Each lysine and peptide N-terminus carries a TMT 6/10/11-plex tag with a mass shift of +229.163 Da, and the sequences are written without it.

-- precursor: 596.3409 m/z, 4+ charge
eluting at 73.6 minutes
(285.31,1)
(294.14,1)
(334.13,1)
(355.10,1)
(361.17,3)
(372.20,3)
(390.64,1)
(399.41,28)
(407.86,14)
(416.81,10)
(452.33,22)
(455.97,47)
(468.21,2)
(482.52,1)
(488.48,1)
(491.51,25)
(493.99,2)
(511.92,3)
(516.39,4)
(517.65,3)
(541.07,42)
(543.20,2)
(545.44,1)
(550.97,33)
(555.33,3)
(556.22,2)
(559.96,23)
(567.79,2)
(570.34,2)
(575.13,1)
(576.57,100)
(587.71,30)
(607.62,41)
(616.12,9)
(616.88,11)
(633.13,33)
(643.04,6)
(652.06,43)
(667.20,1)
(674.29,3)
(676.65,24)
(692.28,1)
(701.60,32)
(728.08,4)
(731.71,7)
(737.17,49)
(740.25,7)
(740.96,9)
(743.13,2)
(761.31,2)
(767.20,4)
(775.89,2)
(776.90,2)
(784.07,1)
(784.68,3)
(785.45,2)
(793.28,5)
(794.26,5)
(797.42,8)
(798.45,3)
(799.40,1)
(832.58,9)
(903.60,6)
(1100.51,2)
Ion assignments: y3 = 587.71, y5 = 797.42, y5^2 = 399.41, y6^2 = 455.97, y7^2 = 491.51, y8^2 = 541.07, y9^2 = 576.57, y10^2 = 633.13, y11^2 = 676.65, b1 = 361.17, b4 = 674.29, b6 = 832.58, b6^2 = 416.81, b7 = 903.60, b7^2 = 452.33, b9^2 = 559.96, b11^2 = 652.06, b12^2 = 701.60, b13^2 = 737.17, y12-H2O^2 = 731.71, y13-H2O^2 = 767.20, b9-H2O^2 = 550.97, b10-H2O^2 = 607.62, b11-H2O^2 = 643.04, b13-H2O^2 = 728.08, b14-H2O^2 = 784.68, y5 M+1 = 798.45
Proposed peptide: MPSESAAQSLAVALPLQT[-18.0106]K
ID confidence: strong, 90%
Could also be: none in contention
Mods: dehydration on T18 | Elemental formula: C100[13C]8H182N24[15N]2O31S | Precursor mass error: -2.1 ppm | Intensity explained: 85% | Bond coverage: 12 of 18 | Species: Homo sapiens | Order taken from the database: P2-E4, S5-A6, P15-L16, Q17-K19

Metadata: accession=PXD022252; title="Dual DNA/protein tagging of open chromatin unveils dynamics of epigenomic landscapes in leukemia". Organism(s): Homo sapiens. Experimental condition: material: nuclear lysate; extract: streptavidin enrichment of biotin-tagged chromatin proteins. enzyme=trypsin. The measurements used LTQ Orbitrap as the mass spectrometer and CID for fragmentation. Fragment m/z values are accurate only to about 0.5.